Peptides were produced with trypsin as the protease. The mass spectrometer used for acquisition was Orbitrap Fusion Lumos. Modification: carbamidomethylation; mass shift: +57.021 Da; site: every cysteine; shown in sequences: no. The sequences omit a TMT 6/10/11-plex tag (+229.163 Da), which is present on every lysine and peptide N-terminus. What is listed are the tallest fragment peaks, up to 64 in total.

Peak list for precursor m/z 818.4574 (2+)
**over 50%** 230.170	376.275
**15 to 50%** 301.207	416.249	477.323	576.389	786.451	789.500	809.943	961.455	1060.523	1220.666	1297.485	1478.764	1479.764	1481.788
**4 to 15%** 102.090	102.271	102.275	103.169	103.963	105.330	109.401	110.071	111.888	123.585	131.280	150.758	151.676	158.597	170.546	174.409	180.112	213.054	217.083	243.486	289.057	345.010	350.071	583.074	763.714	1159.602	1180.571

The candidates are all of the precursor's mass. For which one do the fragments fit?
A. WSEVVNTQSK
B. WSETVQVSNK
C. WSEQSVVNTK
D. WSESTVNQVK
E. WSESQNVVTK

Answer: E

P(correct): 0.99
Ion assignments: 230.170 (whole tag), 376.275 (y1), 416.249 (b1), 477.323 (y2), 576.389 (y3), 789.500 (y5), 809.943 (precursor-NH3(2+)), 961.455 (b6), 1060.523 (b7), 1159.602 (b8), 1220.666 (y9)